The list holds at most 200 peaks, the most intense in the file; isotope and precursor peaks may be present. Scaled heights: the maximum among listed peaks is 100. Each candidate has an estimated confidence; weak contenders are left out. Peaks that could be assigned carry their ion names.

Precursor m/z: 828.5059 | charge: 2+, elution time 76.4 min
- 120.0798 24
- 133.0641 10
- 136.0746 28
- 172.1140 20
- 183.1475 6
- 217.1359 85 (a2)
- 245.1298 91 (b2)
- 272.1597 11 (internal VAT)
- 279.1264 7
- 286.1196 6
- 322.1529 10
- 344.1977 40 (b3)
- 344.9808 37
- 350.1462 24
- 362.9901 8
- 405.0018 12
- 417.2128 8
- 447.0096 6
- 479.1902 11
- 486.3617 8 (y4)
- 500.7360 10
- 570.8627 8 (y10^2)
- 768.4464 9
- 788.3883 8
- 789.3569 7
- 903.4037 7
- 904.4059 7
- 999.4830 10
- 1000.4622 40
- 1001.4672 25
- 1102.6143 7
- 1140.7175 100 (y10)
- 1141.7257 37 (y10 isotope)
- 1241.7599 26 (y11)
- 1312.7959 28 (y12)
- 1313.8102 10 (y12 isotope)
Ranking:
1. MIVATPIETTILLIK [0.90]
Chemical formula: C77H138N16O21S
Calculated monoisotopic mass: 1654.9943 Da
Matched intensity: 56%
Protein match: RQC trigger complex helicase SLH1 (SLH1, P53327)
Protein positions: 158-172
Order taken from the database: M1-I2, P6-I11, L12-K15

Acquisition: Sample source (organism): Saccharomyces cerevisiae. Sample details: strain: BY4741; material: cells; genotype: ARD1-protein A tagged; treatment: bait Ard1p (NatA); extract: IgG affinity purification of translating ribosomes (sel-TRAP). Digestion protease: trypsin. Mass spectrometer Q Exactive, fragmentation HCD.